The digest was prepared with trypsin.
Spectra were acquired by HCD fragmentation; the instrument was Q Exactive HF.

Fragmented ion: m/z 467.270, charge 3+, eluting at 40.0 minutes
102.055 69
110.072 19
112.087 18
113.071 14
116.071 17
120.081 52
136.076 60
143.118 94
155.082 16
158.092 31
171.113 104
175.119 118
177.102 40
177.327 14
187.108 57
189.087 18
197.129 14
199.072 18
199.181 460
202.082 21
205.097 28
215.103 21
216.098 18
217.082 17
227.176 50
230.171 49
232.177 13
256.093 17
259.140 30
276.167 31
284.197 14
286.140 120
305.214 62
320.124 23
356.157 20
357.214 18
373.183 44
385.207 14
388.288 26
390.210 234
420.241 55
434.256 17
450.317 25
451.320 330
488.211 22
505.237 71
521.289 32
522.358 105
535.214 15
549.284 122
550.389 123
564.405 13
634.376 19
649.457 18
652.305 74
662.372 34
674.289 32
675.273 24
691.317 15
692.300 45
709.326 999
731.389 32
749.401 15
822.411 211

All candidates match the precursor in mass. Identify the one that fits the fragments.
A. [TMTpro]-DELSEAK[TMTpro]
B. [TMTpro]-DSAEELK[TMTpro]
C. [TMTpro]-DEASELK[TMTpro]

[TMTpro]-DELSEAK[TMTpro], candidate A. Matches among the b and y ions: 6 for A, 3 for B and 4 for C.

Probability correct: 99%
Peaks accounted for: {"451.320": "y1", "522.358": "y2", "420.241": "b1", "549.284": "b2", "662.372": "b3", "749.401": "b4", "731.389": "b4-H2O", "521.289": "a2", "634.376": "a3", "102.055": "Imm-E", "305.214": "cleaved tag"}